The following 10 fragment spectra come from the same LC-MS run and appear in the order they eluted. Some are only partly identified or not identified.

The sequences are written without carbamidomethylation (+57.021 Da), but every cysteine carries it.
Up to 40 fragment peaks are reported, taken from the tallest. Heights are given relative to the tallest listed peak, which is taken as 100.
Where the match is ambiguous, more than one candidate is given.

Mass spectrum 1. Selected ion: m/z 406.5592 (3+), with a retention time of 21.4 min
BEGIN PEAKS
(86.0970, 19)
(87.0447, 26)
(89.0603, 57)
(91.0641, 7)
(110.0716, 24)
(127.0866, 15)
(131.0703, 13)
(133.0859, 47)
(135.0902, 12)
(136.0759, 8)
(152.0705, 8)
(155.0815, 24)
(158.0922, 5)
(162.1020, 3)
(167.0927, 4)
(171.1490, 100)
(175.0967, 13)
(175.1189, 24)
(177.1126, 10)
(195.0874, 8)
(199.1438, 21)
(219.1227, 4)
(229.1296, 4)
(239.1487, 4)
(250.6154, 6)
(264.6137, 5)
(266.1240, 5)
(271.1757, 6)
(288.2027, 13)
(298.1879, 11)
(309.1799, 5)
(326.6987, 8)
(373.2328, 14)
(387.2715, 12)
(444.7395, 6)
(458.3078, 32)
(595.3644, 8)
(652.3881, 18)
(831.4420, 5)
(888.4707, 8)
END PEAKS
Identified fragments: 175.1189: y1 +R; 199.1438: b2 +VV; 595.3644: b5 +PWI; 158.0922: y1-NH3; 229.1296: y2-NH3; 171.1490: a2; 86.0970: imm L/I; 136.0759: imm Y
Assignment: VVPWIDVYAR [55%]

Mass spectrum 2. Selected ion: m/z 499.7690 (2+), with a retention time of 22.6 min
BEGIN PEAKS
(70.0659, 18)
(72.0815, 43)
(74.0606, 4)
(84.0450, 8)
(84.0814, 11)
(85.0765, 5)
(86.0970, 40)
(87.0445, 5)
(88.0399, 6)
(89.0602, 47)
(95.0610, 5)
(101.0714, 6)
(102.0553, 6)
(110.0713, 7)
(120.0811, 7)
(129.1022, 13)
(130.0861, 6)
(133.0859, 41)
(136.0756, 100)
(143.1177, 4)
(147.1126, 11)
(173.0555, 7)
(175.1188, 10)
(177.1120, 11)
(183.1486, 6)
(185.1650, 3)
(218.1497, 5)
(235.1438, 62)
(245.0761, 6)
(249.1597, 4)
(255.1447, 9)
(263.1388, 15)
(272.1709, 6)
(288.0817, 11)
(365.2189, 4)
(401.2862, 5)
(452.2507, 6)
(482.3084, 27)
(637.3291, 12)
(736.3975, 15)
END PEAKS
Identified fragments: 147.1126: y1 +K; 218.1497: y2 +A; 365.2189: y3 +F; 452.2507: y4 +S; 637.3291: y6 +GQ; 736.3975: y7 +V; 263.1388: b2 +YV; 129.1022: y1-H2O; 130.0861: y1-NH3; 235.1438: a2; 72.0815: imm V; 84.0450: imm Q-NH3; 84.0814: imm K-NH3; 101.0714: imm Q; 120.0811: imm F; 136.0756: imm Y
Assignment: YVVGQSFAK [99%]
Theoretical neutral mass: 997.5233 Da | Precursor mass error: +0.2 ppm | Source protein: ATP-dependent clpX-like chaperone, mitochondrial (Clpx, Q9JHS4) | Protein positions: 180-188 | Order not fixed by the main ion series: Y1-V2, G4-Q5

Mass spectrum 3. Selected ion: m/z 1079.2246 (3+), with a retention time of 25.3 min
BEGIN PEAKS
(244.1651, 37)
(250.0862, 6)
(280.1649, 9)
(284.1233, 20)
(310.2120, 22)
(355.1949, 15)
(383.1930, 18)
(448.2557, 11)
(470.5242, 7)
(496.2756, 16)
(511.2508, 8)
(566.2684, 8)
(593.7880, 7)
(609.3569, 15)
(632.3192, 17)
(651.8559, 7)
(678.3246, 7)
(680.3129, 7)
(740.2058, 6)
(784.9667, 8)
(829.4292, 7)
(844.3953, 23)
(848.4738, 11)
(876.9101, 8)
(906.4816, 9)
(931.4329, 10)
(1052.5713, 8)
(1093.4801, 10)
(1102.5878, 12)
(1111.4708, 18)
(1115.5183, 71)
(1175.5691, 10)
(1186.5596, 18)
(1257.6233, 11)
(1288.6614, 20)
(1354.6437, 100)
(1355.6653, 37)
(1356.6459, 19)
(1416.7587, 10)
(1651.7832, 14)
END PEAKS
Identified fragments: 244.1651: y2 +PK; 632.3192: y6; 844.3953: y8 +PD; 931.4329: y9 +S; 1115.5183: y11 +PS; 1186.5596: y12 +A; 593.7880: y12++; 1354.6437: y14 +PA; 284.1233: b3 +ADP; 383.1930: b4 +V; 496.2756: b5 +L; 609.3569: b6 +L; 1175.5691: b11; 1288.6614: b12 +L; 1416.7587: b13 +K; 355.1949: y3-H2O; 1052.5713: b21-NH3++; 310.2120: int PVL; 511.2508: int PAAPSS
Assignment: ADPVLLNNHSNLKPAPTVPAAPSSPDATSEPK [90%]
Theoretical neutral mass: 3234.6521 Da | Precursor mass error: -0.0 ppm | Source protein: Cell cycle exit and neuronal differentiation protein 1 (Cend1, Q9JKC6) | Protein positions: 67-98 | Order not fixed by the main ion series: A1-P3, N7-N11, P14-V18, P19-A20, P22-S23, P25-D26, A27-E30, P31-K32

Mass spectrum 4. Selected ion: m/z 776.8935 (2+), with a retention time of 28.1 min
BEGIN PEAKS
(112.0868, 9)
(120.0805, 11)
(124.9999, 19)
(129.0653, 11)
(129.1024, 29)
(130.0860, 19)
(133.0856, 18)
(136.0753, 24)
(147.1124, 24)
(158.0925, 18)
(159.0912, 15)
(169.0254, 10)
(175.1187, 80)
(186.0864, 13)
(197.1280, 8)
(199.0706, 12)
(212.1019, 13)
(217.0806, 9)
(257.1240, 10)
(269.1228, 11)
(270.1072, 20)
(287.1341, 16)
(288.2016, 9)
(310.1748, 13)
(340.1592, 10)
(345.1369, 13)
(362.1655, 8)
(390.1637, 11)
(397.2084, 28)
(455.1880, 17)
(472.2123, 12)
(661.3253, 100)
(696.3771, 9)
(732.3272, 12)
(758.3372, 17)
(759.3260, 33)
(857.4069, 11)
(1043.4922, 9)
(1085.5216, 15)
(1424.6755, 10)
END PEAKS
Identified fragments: 147.1124: y1 +K; 310.1748: y2 +Y; 397.2084: y3 +S; 696.3771: y5 +WI; 1085.5216: y8 +PYE; 1424.6755: y11 +PNQ; 857.4069: b7; 1043.4922: b8 +W; 129.1024: y1-H2O; 130.0860: y1-NH3; 340.1592: int PNQ; 390.1637: int PYE; 136.0753: imm Y; 159.0912: imm W
Assignment: KPNQPYEWISYK [99%]
Theoretical neutral mass: 1551.7722 Da | Precursor mass error: +0.2 ppm | Source protein: Long-chain-fatty-acid--CoA ligase 1 (Acsl1, P41216) | Protein positions: 114-125 | Order not fixed by the main ion series: P2-Q4, P5-E7

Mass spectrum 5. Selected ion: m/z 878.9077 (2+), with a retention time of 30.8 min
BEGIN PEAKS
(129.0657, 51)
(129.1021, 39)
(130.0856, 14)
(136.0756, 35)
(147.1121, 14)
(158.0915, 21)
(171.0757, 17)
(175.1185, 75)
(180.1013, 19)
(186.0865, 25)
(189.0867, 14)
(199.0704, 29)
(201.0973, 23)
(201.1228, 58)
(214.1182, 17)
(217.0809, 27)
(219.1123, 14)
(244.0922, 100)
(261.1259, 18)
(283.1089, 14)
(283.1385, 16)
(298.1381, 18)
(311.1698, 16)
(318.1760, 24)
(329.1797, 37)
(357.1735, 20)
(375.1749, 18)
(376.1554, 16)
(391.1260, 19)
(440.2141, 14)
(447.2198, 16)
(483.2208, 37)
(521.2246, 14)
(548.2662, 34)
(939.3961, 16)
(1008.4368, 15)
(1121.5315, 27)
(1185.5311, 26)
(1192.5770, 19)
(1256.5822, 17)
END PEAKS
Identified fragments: 147.1121: y1 +K; 318.1760: y3 +GN; 447.2198: y4 +E; 548.2662: y5 +T; 1185.5311: y10; 1256.5822: y11 +A; 217.0809: b2 +ES; 129.1021: y1-H2O; 130.0856: y1-NH3; 1192.5770: y11-CH4SO; 199.0704: b2-H2O; 298.1381: b3-H2O; 483.2208: b5-H2O; 189.0867: a2
Assignment: ESVNAAFEM(ox)TLTEGNK [90%]
Theoretical neutral mass: 1755.7985 Da | Precursor mass error: +1.3 ppm | Source protein: Enoyl-CoA hydratase, mitochondrial (Echs1, Q8BH95) | Protein positions: 242-257 | Order not fixed by the main ion series: E1-S2, V3-A5, F7-L11, G14-N15

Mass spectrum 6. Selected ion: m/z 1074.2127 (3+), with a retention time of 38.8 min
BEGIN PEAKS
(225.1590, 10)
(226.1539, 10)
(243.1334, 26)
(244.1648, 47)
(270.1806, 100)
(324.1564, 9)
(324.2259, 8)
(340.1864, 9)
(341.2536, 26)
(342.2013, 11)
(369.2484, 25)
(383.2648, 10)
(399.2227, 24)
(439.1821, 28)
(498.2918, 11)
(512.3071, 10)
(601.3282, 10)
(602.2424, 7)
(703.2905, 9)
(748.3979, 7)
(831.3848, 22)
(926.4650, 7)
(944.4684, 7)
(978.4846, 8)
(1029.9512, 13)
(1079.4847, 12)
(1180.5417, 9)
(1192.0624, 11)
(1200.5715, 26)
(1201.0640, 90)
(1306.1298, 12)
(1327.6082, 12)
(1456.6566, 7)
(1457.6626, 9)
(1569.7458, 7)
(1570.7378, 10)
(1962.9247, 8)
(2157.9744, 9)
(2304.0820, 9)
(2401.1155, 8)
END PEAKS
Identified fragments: 244.1648: y2 +PK; 601.3282: y6; 748.3979: y7 +F; 978.4846: y9 +ET; 1180.5417: y11 +SD; 1327.6082: y12 +F; 1456.6566: y13 +E; 1569.7458: y14 +L; 1200.5715: y21++; 270.1806: b3 +VIG; 369.2484: b4 +V; 226.1539: y2-H2O; 341.2536: a4; 324.1564: int PPE; 340.1864: int LEP; 342.2013: int VLE; 383.2648: int IGVL; 399.2227: int GVLE; 439.1821: int PPED; 602.2424: int PPEDY; 703.2905: int PPEDYT; 1457.6626: y13 iso1; 1570.7378: y14 iso1
Assignment: VIGVLEPLPPEDYTKLEFSDETFGSNVPK [90%]
Theoretical neutral mass: 3219.6227 Da | Precursor mass error: -2.0 ppm | Source protein: Elongation factor G, mitochondrial (Gfm1, Q8K0D5) | Protein positions: 552-580 | Order not fixed by the main ion series: V1-G3, L5-L8, P9-K15, S19-D20, E21-T22, G24-V27, P28-K29

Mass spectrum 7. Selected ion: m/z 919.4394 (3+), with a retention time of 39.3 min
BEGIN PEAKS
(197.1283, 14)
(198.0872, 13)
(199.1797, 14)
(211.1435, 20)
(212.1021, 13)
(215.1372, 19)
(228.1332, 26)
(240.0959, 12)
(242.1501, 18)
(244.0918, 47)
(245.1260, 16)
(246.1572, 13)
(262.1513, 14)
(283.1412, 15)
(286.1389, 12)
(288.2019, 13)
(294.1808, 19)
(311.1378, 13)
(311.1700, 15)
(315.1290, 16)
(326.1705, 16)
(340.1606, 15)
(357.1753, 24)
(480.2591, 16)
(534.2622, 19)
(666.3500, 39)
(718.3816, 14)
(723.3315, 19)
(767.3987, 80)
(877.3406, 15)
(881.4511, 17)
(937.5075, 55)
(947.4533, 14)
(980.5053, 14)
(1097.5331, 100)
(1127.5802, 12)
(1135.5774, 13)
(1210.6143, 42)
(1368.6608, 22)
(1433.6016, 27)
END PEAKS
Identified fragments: 262.1513: y2 +SR; 480.2591: y4 +AF; 666.3500: y6 +SV; 767.3987: y7 +T; 937.5075: y9 +GI; 1097.5331: y10 +C; 1210.6143: y11 +I; 315.1290: b3 +ADQ; 1433.6016: b12; 245.1260: y2-NH3; 197.1283: int IT-H2O; 215.1372: int IT; 228.1332: int NI; 244.0918: int DQ
Assignment: ADQELLM(ox)YSHDNIICGITSVAFSR [90%]
Theoretical neutral mass: 2755.2946 Da | Precursor mass error: +0.7 ppm | Source protein: Guanine nucleotide-binding protein G(I)/G(S)/G(T) subunit beta-2 (Gnb2, P62880) | Protein positions: 257-280 | Order not fixed by the main ion series: A1-Q3, E4-N12, G16-I17, S19-V20, A21-F22, S23-R24

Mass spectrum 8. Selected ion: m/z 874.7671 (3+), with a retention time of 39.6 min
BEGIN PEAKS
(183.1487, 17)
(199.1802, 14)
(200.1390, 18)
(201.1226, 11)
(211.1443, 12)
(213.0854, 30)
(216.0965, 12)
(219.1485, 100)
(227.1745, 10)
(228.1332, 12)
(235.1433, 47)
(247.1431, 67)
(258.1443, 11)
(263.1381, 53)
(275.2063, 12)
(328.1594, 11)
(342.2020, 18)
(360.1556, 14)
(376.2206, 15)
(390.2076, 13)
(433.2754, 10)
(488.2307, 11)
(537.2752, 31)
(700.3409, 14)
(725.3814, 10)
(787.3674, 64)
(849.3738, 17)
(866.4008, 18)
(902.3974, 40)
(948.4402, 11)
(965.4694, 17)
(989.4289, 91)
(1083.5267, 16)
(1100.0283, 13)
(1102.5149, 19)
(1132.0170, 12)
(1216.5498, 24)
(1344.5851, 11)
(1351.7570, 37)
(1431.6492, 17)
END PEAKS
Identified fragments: 390.2076: y3 +TNR; 537.2752: y4 +F; 700.3409: y5 +Y; 787.3674: y6 +S; 902.3974: y7 +D; 989.4289: y8 +S; 1102.5149: y9 +L; 1216.5498: y10 +N; 1431.6492: y13 +SGA; 263.1381: b2 +VY; 376.2206: b3 +L; 866.4008: b7; 965.4694: b8 +V; 849.3738: b7-NH3; 948.4402: b8-NH3; 235.1433: a2; 199.1802: int IL-CO; 200.1390: int NL-CO; 201.1226: int LS; 216.0965: int TN; 227.1745: int IL; 228.1332: int NL; 258.1443: int LSG; 328.1594: int NNV
Assignment: VYLFDNNVILSGANLSDSYFTNR [99%]
Theoretical neutral mass: 2621.2762 Da | Precursor mass error: +1.3 ppm | Source protein: CDP-diacylglycerol--glycerol-3-phosphate 3-phosphatidyltransferase, mitochondrial (Pgs1, Q8BHF7) | Protein positions: 220-242 | Order not fixed by the main ion series: V1-Y2, F4-N7, S11-A13, T21-R23

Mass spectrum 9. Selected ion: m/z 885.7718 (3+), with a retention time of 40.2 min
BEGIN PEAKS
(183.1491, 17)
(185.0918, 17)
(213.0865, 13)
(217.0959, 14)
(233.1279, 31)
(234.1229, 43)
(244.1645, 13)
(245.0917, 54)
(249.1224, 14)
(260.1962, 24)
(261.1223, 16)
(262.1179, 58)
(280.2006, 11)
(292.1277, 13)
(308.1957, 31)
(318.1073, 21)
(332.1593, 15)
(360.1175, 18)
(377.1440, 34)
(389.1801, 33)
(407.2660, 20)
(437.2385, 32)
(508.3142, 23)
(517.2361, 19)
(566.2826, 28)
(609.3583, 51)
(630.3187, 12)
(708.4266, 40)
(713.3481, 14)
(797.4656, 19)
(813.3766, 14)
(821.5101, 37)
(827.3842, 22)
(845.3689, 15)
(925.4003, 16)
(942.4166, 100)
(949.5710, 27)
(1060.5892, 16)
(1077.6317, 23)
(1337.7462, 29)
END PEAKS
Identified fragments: 260.1962: y2 +IK; 407.2660: y3 +F; 508.3142: y4 +T; 609.3583: y5 +T; 708.4266: y6 +V; 821.5101: y7 +L; 949.5710: y8 +Q; 1077.6317: y9 +Q; 1337.7462: y11 +PY; 262.1179: b2 +NF; 377.1440: b3 +D; 813.3766: b7; 942.4166: b8 +E; 245.0917: b2-NH3; 360.1175: b3-NH3; 234.1229: a2; 185.0918: int DP-CO; 213.0865: int DP; 233.1279: int PY-CO; 249.1224: int TF; 261.1223: int PY; 292.1277: int YQ; 308.1957: int PPI; 389.1801: int PYQ; 437.2385: int PPIE; 517.2361: int PYQQ; 566.2826: int PPIEE; 630.3187: int PYQQL; 713.3481: int PPIEEF
Assignment: NFDPPIEEFNDPYQQLVTTFIK [99%]
Theoretical neutral mass: 2654.2904 Da | Precursor mass error: +1.2 ppm | Source protein: Prenylcysteine oxidase 1 (Pcyox1, Q9CQF9) | Protein positions: 328-349 | Order not fixed by the main ion series: N1-F2, P4-E7, F9-D11, P12-Y13, I21-K22

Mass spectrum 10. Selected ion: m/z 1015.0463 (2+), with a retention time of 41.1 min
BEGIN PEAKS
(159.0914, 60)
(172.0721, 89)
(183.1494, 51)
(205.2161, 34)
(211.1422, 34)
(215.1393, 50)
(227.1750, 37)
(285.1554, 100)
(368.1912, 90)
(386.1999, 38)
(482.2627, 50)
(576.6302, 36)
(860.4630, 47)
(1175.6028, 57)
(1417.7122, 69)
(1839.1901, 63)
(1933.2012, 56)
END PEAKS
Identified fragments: 860.4630: y8; 1175.6028: y10 +WE; 1417.7122: y12 +EL; 172.0721: b2 +NG; 285.1554: b3 +L; 386.1999: b4 +T; 368.1912: b4-H2O; 482.2627: b5-NH3; 215.1393: int LT; 227.1750: int LI; 159.0914: imm W
Assignment: NGLTLIELWEGLTVDDIK [90%]
Theoretical neutral mass: 2028.0779 Da | Precursor mass error: +0.1 ppm | Source protein: Succinyl-CoA:3-ketoacid coenzyme A transferase 1, mitochondrial (Oxct1, Q9D0K2) | Protein positions: 482-499 | Order not fixed by the main ion series: N1-G2, E7-L8, W9-E10, G11-K18

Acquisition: The specimen is from Mus musculus. Brain mitochondria solubilised with digitonin, blue native PAGE (3-18% gradient), lanes cut into equal slices, in-gel trypsin digestion; nanoLC C18 on Q Exactive Plus, data-dependent acquisition. The sample: run type: fraction series; material: brain mitochondria; genotype: Clpp knockout; extract: digitonin-solubilised mitochondrial complexes. The proteins had been digested by trypsin. Fragmentation | HCD.